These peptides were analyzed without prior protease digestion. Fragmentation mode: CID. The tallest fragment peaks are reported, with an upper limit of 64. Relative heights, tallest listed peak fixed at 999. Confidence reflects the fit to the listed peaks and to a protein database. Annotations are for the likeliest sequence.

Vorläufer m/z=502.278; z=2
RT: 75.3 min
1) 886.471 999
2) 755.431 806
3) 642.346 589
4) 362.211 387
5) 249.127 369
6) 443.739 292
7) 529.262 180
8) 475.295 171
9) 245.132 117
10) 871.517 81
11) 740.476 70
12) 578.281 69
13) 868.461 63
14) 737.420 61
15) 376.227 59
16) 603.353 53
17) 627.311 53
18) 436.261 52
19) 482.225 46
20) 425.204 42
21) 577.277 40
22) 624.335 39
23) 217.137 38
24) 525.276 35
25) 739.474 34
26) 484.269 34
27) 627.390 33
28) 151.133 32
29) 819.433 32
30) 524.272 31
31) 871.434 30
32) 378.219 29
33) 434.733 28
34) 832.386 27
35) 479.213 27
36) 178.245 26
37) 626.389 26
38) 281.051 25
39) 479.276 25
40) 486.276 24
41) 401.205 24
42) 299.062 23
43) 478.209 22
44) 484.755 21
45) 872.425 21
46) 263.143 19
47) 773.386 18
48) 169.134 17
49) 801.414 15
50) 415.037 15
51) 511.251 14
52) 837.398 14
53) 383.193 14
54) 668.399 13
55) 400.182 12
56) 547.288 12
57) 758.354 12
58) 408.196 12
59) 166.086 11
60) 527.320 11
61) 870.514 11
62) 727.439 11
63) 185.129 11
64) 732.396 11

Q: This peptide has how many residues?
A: Residue count: 9.

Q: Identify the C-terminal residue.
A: Valine (V).

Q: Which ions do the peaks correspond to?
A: {"249.127": "y2", "362.211": "y3", "475.295": "y4", "603.353": "y5", "732.396": "y6", "819.433": "y7", "185.129": "b2", "401.205": "b4", "529.262": "b5", "642.346": "b6", "755.431": "b7", "886.471": "b8", "801.414": "y7-H2O", "383.193": "b4-H2O", "511.251": "b5-H2O", "624.335": "b6-H2O", "737.420": "b7-H2O", "868.461": "b8-H2O", "727.439": "a7", "217.137": "int(LM-CO)", "245.132": "int(LM)", "486.276": "int(QILM)"}

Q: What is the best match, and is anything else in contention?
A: ALSEQILMV (99%)
Apparently also in the isolation window: AYGWVSATF, charge 2, m/z 501.24; its peaks: y1 166.086, y4 425.204, b4 478.209, y5 524.272, b5 577.277